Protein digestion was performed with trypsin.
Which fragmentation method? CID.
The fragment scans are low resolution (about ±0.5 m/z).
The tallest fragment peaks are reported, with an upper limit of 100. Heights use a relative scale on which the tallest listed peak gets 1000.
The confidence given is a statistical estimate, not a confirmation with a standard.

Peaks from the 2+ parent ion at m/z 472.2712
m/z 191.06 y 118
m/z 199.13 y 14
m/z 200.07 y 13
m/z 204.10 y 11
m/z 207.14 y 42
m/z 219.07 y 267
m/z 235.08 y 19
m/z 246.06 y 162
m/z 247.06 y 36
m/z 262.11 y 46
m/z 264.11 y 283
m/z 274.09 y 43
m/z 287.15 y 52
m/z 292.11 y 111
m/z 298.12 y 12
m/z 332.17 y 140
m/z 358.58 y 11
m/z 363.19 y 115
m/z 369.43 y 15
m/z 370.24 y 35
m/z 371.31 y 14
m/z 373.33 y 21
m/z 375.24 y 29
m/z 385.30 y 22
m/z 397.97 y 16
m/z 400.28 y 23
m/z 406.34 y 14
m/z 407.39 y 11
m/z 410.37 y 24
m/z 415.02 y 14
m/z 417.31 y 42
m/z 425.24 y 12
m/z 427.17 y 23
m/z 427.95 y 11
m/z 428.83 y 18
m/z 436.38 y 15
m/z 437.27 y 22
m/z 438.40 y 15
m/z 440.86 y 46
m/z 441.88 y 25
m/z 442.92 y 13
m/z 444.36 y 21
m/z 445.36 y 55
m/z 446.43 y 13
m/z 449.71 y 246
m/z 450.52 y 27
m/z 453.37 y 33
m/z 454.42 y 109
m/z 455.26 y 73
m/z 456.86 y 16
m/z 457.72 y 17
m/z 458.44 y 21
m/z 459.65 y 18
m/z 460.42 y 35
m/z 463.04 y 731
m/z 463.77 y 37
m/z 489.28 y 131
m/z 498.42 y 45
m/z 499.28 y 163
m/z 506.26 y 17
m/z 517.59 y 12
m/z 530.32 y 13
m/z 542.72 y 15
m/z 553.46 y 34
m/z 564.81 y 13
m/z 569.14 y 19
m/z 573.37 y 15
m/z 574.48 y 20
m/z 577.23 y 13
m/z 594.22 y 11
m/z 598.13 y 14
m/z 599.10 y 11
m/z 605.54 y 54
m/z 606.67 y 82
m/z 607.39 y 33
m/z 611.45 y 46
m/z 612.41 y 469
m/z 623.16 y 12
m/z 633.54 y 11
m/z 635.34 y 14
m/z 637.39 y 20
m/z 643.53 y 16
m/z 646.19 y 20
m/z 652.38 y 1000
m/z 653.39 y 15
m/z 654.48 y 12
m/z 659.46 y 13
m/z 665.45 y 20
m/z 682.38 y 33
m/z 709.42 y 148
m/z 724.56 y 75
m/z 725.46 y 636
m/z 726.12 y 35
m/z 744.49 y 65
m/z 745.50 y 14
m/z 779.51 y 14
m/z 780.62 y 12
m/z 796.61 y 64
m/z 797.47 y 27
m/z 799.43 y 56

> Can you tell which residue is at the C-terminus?
K, that is, lysine.

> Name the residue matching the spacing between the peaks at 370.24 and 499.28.
The distance between the peaks is 129.04, which fits the residue mass of glutamate (E), 129.04.

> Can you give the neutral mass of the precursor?
Evaluating 2 × (m/z − 1.00728) gives 942.528 Da.

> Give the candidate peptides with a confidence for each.
FAIIETGGK(+8.01) [0.98]

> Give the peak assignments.
- 191.06: a2
- 219.07: b2
- 332.17: b3
- 363.19: y7^2+
- 370.24: y4
- 417.31: a4
- 445.36: b4
- 446.43: b4 13C
- 463.04: prec-H2O^2+
- 499.28: y5
- 612.41: y6
- 725.46: y7

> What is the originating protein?
Large ribosomal subunit protein bL21 (rplU, A6QHI9), residues 2 to 10.

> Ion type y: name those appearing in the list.
y4, y5, y6 and y7.

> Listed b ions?
b2, b3 and b4.

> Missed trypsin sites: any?
Missed cleavages: none.